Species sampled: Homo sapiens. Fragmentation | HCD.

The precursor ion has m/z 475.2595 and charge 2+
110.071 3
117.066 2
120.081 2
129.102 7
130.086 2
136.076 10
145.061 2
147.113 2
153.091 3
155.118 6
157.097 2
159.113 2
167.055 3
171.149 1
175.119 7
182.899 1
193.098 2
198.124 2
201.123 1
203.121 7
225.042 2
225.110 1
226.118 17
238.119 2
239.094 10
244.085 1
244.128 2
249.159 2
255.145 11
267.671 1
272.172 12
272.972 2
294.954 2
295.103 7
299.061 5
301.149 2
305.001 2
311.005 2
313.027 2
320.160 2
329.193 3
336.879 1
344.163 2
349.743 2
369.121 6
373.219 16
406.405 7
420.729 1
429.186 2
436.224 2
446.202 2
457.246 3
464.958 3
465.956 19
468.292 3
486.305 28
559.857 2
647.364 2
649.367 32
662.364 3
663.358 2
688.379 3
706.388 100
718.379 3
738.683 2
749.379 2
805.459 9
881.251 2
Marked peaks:
117.07 → a2+
129.10 → internal VG-CO
136.08 → immonium Y
145.06 → b2+
157.10 → internal VG
175.12 → y1+
226.12 → b3-H2O+
244.13 → b3+
255.15 → y2-NH3+
272.17 → y2+
301.15 → b4+
320.16 → internal VGY
373.22 → y3+
446.20 → b5-H2O+
468.29 → y4-H2O+
486.31 → y4+
649.37 → y5+
688.38 → y6-H2O+
706.39 → y6+
805.46 → y7+
Shortlist:
#1 GSVGYLTPR (confidence 99%)
Mods: none; Elemental formula: C42H68N12O13; Error: +1.6 ppm; Intensity explained: 65%; Protein: Mediator of RNA polymerase II transcription subunit 1 (MED1, Q15648); Location: 206-214; Order not shown by the fragments: G1-S2